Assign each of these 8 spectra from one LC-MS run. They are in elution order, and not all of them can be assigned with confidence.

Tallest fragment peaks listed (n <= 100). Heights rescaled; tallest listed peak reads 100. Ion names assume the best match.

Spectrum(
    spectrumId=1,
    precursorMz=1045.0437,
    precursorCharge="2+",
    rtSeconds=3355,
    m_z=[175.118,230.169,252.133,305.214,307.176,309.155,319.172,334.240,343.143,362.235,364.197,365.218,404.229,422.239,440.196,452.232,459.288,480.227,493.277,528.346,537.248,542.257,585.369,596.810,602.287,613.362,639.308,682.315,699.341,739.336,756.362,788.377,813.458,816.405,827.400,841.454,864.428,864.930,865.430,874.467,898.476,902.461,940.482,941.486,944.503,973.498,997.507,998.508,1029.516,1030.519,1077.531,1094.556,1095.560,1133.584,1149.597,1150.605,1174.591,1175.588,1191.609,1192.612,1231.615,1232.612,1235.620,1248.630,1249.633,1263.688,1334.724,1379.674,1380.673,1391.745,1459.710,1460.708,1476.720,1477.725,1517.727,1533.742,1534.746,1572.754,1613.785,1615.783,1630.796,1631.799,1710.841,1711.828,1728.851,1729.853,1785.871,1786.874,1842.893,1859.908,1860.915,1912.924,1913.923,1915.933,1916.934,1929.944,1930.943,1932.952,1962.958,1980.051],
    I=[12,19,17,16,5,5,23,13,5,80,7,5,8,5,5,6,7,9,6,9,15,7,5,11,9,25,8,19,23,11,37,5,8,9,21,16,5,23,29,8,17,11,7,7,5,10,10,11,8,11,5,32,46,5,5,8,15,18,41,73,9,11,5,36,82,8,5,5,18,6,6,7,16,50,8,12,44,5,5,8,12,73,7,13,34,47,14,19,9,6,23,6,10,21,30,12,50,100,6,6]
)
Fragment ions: y1 +R = 175.118 | y3 +SG = 319.172 | y6 +PGE = 602.287 | y7 +P = 699.341 | y8 +G = 756.362 | y9 +A = 827.400 | y10 +L = 940.482 | y11 +G = 997.507 | y12 +P = 1094.556 | y13 +P = 1191.609 | y14 +G = 1248.630 | y15 +M = 1379.674 | y16 +P = 1476.720 | y17 +G = 1533.742 | y18 +P = 1630.796 | y19++ +P = 864.428 | b1 +[TMTpro]-G = 362.235 | b2 +P = 459.288 | b4 +PG = 613.362 | b6 +PM = 841.454 | b7 +G = 898.476 | b10 +PPG = 1149.597 | y7-NH3 = 682.315 | y8-NH3 = 739.336 | y12-NH3 = 1077.531 | y13-NH3 = 1174.591 | y14-NH3 = 1231.615 | a1 = 334.240 | a3 = 528.346 | a4 = 585.369 | a6 = 813.458 | int PPG = 252.133 | int GPPG = 309.155 | int GPMG = 343.143 | int PPGL = 365.218 | int PGPMG = 440.196 | int PPGPM = 480.227 | int PPGLAG = 493.277 | int PPGPMG = 537.248 | whole tag = 305.214 | y10 isotope = 941.486 | y11 isotope = 998.508 | y13-NH3 isotope = 1175.588 | y14-NH3 isotope = 1232.612
Sequence: [TMTpro]-GPPGPMGPPGLAGPPGESGR
Probability correct: 99%

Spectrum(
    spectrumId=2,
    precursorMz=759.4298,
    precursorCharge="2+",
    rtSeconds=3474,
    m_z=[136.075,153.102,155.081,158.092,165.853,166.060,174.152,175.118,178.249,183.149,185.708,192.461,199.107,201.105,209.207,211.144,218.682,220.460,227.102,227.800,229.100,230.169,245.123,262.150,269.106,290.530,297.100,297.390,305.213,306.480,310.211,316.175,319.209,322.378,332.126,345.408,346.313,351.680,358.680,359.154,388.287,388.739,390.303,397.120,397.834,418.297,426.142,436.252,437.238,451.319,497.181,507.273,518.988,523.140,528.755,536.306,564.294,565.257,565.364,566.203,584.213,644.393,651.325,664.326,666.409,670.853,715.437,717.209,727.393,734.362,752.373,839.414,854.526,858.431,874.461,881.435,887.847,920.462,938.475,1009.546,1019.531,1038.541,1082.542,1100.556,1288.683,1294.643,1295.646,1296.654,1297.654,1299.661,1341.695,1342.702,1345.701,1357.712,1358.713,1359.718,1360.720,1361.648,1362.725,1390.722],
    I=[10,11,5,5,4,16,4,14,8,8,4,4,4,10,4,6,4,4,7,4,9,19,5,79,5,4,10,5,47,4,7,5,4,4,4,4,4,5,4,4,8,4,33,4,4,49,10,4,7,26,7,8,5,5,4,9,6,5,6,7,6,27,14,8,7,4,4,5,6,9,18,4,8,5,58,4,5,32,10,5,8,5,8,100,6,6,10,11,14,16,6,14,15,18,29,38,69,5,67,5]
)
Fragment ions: y1 +R = 175.118 | y2 +S = 262.150 | y5 +STD = 565.257 | y6 +V = 664.326 | y8 +PI = 874.461 | y10 +PE = 1100.556 | b1 +[TMTpro]-L = 418.297 | b3 +PE = 644.393 | b5 +PI = 854.526 | y1-NH3 = 158.092 | y2-NH3 = 245.123 | y10-H2O = 1082.542 | a1 = 390.303 | int PIV = 310.211 | int PEPI = 437.238 | int PEPIV = 536.306 | whole tag = 305.213
Sequence: [TMTpro]-LPEPIVSTDSR
Probability correct: 65%
Not ruled out: [TMTpro]-IPEPLVSTDSR - 30%

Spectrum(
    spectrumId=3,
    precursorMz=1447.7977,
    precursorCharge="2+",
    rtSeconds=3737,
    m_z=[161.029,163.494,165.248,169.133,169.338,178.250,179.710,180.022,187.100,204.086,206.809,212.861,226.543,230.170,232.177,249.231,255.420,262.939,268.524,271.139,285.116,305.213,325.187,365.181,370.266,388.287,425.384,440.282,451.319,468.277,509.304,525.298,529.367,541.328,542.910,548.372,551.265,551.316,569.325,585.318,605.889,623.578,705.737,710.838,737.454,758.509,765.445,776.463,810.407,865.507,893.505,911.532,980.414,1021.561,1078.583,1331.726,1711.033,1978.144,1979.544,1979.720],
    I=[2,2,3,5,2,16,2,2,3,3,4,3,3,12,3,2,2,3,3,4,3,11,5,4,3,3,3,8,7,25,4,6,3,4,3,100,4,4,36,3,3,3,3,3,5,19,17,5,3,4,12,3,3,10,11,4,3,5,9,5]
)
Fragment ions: y1 +K[TMTpro] = 451.319 | y2 +P = 548.372 | y4 +PI = 758.509 | b1 +[TMTpro]-Y = 468.277 | b2 +T = 569.325 | b4 +PV = 765.445 | b5 +Q = 893.505 | b6 +Q = 1021.561 | b7 +G = 1078.583 | b10 +PVG = 1331.726 | b2-H2O = 551.316 | a1 = 440.282 | a2 = 541.328 | a4 = 737.454 | a5 = 865.507 | int GVN = 271.139 | int PVQ = 325.187 | whole tag = 305.213
Sequence: [TMTpro]-YTPVQQGPVGVNVTYGGDPIPK[TMTpro]
Probability correct: 90%

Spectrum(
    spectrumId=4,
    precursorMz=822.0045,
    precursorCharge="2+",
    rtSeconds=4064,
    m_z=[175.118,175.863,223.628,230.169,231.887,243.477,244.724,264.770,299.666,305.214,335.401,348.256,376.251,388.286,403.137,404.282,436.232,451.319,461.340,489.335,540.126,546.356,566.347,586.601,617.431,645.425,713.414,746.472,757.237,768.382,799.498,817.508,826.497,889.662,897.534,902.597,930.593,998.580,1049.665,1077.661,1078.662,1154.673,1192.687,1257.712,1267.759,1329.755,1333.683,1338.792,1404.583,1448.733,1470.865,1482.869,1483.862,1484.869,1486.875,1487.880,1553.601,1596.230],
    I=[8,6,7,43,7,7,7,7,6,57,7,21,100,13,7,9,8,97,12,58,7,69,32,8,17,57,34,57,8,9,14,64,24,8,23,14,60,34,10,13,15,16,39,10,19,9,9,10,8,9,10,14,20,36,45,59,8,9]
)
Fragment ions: y1 +K[TMTpro] = 451.319 | y2 +D = 566.347 | y3 +F = 713.414 | y4 +L = 826.497 | y7 +NTI = 1154.673 | y8 +L = 1267.759 | b1 +[TMTpro]-A = 376.251 | b2 +L = 489.335 | b5 +NTI = 817.508 | b6 +L = 930.593 | b7 +F = 1077.661 | b8 +D = 1192.687 | b5-H2O = 799.498 | a1 = 348.256 | a2 = 461.340 | a6 = 902.597 | a7 = 1049.665 | whole tag = 305.214 | b7 isotope = 1078.662
Sequence: [TMTpro]-ALNTILFDK[TMTpro]
Probability correct: 60%
Not ruled out: [TMTpro]-ANLTILFDK[TMTpro] - 15%

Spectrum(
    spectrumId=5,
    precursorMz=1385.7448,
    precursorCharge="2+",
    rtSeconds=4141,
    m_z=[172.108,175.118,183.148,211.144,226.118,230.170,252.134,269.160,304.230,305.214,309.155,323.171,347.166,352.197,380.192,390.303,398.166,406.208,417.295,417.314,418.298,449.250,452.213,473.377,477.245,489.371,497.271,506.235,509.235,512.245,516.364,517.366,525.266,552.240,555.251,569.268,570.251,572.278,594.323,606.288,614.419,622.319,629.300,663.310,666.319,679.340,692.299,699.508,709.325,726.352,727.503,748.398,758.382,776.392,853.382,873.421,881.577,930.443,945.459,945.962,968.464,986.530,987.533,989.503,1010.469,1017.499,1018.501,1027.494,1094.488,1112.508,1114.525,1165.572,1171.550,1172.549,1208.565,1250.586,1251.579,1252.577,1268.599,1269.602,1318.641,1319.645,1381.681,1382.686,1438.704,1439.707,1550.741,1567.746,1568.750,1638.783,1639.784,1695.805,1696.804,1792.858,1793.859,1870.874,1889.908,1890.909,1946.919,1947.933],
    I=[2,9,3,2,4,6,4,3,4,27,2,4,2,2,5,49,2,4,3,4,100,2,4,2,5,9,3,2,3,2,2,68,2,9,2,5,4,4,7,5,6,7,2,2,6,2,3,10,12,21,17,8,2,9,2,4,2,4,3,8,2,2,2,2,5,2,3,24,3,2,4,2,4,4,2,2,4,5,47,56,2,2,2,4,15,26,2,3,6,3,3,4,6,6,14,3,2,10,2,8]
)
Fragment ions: y1 +R = 175.118 | y3 +GD = 347.166 | y5 +PQ = 572.278 | y6 +G = 629.300 | y7 +P = 726.352 | y8 +F = 873.421 | y9 +G = 930.443 | y10 +P = 1027.494 | y11 +S = 1114.525 | y12 +G = 1171.550 | y13 +P = 1268.599 | y14 +L = 1381.681 | y15 +G = 1438.704 | y16 +E = 1567.746 | y17 +A = 1638.783 | y18 +G = 1695.805 | y19 +P = 1792.858 | y20 +P = 1889.908 | y20++ = 945.459 | y21 +G = 1946.919 | b1 +[TMTpro]-I = 418.298 | b2 +V = 517.366 | b3 +P = 614.419 | b4 +L = 727.503 | b6 +PG = 881.577 | y5-NH3 = 555.251 | y7-NH3 = 709.325 | y10-NH3 = 1010.469 | y13-H2O = 1250.586 | y13-NH3 = 1251.579 | a1 = 390.303 | a2 = 489.371 | a4 = 699.508 | int PL-CO = 183.148 | int PL = 211.144 | int PQ = 226.118 | int PGP = 252.134 | int GPPG = 309.155 | int PPGA = 323.171 | int PGPQ = 380.192 | int PQGD = 398.166 | int PGPPG = 406.208 | int PPGAE = 452.213 | int PGPPGA = 477.245 | int PPGAEG = 509.235 | int PGAEGL = 525.266 | int PGPQGD = 552.240 | whole tag = 305.214 | y12 isotope = 1172.549 | y13-NH3 isotope = 1252.577 | y13 isotope = 1269.602 | y15 isotope = 1439.707 | y17 isotope = 1639.784 | y18 isotope = 1696.804
Sequence: [TMTpro]-IVPLPGPPGAEGLPGSPGFPGPQGDR
Probability correct: 99%

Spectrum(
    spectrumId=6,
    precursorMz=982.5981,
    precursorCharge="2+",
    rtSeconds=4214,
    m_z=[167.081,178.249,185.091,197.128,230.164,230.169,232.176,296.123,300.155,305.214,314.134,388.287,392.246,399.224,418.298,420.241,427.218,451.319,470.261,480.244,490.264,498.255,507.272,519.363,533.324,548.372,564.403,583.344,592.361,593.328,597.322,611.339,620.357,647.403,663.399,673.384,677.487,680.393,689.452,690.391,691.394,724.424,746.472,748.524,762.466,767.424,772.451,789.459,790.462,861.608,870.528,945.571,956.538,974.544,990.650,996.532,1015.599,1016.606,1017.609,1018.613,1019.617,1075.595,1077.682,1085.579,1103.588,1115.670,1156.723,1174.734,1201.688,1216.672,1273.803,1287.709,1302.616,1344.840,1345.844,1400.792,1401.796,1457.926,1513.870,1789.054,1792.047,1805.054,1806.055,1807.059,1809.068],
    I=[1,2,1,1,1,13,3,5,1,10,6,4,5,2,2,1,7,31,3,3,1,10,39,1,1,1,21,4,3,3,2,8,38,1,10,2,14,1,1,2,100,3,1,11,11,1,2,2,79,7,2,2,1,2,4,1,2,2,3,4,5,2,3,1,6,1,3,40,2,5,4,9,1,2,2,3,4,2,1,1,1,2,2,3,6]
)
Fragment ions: y1 +K[TMTpro] = 451.319 | y2 +L = 564.403 | y3 +L = 677.487 | y4 +A = 748.524 | y5 +L = 861.608 | y6 +E = 990.650 | y7 +S = 1077.682 | y8 +P = 1174.734 | y9 +V = 1273.803 | y10 +A = 1344.840 | y11 +L = 1457.926 | b1 +[TMTpro]-S = 392.246 | b2 +D = 507.272 | b3 +L = 620.357 | b4 +A = 691.394 | b5 +V = 790.462 | b7 +PS = 974.544 | b8 +E = 1103.588 | b9 +L = 1216.672 | b10 +A = 1287.709 | b11 +L = 1400.792 | b12 +L = 1513.870 | y8-H2O = 1156.723 | b4-H2O = 673.384 | b5-H2O = 772.451 | b7-H2O = 956.538 | b8-H2O = 1085.579 | a3 = 592.361 | a4 = 663.399 | a5 = 762.466 | a8 = 1075.595 | int PS-H2O = 167.081 | int PS = 185.091 | int VP = 197.128 | int PSE-H2O = 296.123 | int DLA = 300.155 | int PSE = 314.134 | int DLAV = 399.224 | int PSEL = 427.218 | int PSELA = 498.255 | int PSELAL = 611.339 | whole tag = 305.214 | y10 isotope = 1345.844 | b11 isotope = 1401.796
Sequence: [TMTpro]-SDLAVPSELALLK[TMTpro]
Probability correct: 99%

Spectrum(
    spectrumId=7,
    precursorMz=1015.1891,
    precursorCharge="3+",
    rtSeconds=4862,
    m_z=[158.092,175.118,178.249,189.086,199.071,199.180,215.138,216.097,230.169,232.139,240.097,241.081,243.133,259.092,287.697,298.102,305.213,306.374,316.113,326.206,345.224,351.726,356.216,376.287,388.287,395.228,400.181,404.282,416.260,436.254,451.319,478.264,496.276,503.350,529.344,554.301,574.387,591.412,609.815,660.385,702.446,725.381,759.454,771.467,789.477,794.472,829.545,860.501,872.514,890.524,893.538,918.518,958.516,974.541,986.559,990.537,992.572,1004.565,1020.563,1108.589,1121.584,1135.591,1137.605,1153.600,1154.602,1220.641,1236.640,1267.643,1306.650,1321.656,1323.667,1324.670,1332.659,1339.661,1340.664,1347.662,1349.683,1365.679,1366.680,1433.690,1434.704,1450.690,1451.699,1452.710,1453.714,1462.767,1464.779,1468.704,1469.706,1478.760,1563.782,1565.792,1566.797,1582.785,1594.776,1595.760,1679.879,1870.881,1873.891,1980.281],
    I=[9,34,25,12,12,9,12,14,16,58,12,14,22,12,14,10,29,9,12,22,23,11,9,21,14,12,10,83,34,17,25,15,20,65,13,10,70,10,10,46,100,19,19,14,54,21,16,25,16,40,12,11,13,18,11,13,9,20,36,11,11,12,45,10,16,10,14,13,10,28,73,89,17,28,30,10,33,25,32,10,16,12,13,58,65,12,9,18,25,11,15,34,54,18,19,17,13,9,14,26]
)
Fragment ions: y1 +R = 175.118 | y2 +G = 232.139 | y3 +I = 345.224 | y4 +A = 416.260 | y5 +L = 529.344 | y9 = 990.537 | y10 +Y = 1153.600 | y12 +GE = 1339.661 | y13 +E = 1468.704 | b1 +[TMTpro]-V = 404.282 | b2 +V = 503.350 | b3 +A = 574.387 | b4 +Q = 702.446 | b5 +S = 789.477 | b6 +T = 890.524 | b7 +N = 1004.565 | b9 +SE = 1220.641 | b10 +E = 1349.683 | b11 +I = 1462.767 | y1-NH3 = 158.092 | y10-H2O = 1135.591 | y12-H2O = 1321.656 | y13-H2O = 1450.690 | y14-H2O = 1563.782 | b5-H2O = 771.467 | b6-H2O = 872.514 | b7-H2O = 986.559 | b10-NH3 = 1332.659 | a1 = 376.287 | int EGE-H2O = 298.102 | int EGE = 316.113 | int EII = 356.216 | whole tag = 305.213 | y12 isotope = 1340.664 | y13-H2O isotope = 1451.699 | y13 isotope = 1469.706
Sequence: [TMTpro]-VVAQSTNSEEIIEGEYNTVM[Oxidation]LAIGR
Probability correct: 99%

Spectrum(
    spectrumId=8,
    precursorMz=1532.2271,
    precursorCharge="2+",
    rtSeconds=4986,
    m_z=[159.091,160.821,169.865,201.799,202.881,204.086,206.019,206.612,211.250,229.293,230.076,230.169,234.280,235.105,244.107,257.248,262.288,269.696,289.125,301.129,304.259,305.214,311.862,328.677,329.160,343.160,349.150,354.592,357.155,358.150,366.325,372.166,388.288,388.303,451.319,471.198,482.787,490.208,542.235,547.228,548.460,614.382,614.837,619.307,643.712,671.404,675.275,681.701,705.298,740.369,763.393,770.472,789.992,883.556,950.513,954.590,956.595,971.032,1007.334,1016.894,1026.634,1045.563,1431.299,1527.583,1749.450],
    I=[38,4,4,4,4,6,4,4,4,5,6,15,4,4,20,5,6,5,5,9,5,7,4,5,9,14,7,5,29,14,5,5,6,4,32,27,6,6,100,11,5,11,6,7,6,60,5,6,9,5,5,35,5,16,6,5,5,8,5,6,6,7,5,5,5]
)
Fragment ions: y1 +K[TMTpro] = 451.319 | y2 +Y = 614.382 | y3 +G = 671.404 | y4 +V = 770.472 | y5 +I = 883.556 | y6 +A = 954.590 | b3 +[Acetyl]-AGW = 357.155 | b4 +N = 471.198 | b5 +A = 542.235 | b6 +Y = 705.298 | a3 = 329.160 | int DN = 230.076 | int AY = 235.105 | int GW = 244.107 | int WN = 301.129 | int IDN = 343.160 | int NAY = 349.150 | int GWN = 358.150 | int WNA = 372.166 | immonium W = 159.091 | whole tag = 305.214
Sequence: [Acetyl]-AGWNAYIDNLMADGTC[Carbamidomethyl]QDAAIVGYK[TMTpro]
Probability correct: 90%

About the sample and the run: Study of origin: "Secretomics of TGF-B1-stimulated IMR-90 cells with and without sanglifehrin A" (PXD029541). The sample material stems from Homo sapiens. Sample conditions: strain: IMR-90; material: lung fibroblast culture supernatant (secretome); method: TMT multiplexed, Orbitrap Fusion Lumos; extract: tryptic peptides. Digested with trypsin.